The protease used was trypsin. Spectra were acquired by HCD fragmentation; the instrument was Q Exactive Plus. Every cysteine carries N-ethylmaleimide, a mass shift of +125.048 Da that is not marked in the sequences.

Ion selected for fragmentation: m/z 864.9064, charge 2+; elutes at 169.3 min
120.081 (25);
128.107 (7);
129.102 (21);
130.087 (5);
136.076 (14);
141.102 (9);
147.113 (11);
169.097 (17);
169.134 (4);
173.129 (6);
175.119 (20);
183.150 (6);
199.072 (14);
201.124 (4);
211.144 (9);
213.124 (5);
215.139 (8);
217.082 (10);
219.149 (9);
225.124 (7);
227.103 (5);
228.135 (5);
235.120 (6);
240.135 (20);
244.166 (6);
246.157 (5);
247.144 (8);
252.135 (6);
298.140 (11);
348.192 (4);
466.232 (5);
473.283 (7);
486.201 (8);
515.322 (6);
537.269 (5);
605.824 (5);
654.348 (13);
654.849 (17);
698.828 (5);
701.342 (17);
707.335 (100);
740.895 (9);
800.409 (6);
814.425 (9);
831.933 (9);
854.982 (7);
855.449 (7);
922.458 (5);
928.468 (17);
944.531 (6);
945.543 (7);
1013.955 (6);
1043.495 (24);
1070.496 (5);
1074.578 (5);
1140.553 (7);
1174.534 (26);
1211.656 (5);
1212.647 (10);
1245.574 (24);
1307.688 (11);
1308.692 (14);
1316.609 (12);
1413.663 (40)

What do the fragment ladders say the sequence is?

The neutral mass is 1727.798 Da for the 2+ precursor at m/z 864.9064.

The y series is read from the C-terminus and starts from water plus a proton (19.018):
y1 175.119: +156.101 = R
y2 246.157: +71.038 = A
y 473.283: +227.126 = a gap that may be A + R, or L/I + N, or Q + V (this step gives no order)
y 701.342: +228.059 = C(+125.05)
y 814.425: +113.083 = L/I
y 928.468: +114.043 = N
y 1043.495: +115.027 = D
y 1174.534: +131.039 = M
y 1245.574: +71.040 = A
y 1316.609: +71.035 = A
y 1413.663: +97.054 = P
Between the last y ion and the whole peptide (MH+): 315.14 = an unresolved gap

These steps get as far as [gap 315.14]PAAMDNLC[gap 227.126]AR, leaving the gaps open. Mass does not tell L from I, so L stands for either.

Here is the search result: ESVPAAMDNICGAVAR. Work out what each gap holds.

ESV accounts for the 315.14 gap (calc. 315.143).
GAV accounts for the 227.126 gap (calc. 227.127).
Calculated mass 1727.797 Da; observed 1727.798 Da.

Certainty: 0.99
Peak annotations:
- internal PA-CO, 141.10
- internal PA, 169.10
- y1, 175.12
- b2-H2O, 199.07
- b2, 217.08
- internal NI, 228.14
- internal PAA, 240.14
- y2, 246.16
- b3-H2O, 298.14
- b5-H2O, 466.23
- y5, 473.28
- internal PAAMD, 486.20
- b6-H2O, 537.27
- y13-NH3²⁺, 698.83
- y6, 701.34
- y13²⁺, 707.34
- y7, 814.43
- y8, 928.47
- y9, 1043.50
- y10, 1174.53
- y11, 1245.57
- y12, 1316.61
- y13, 1413.66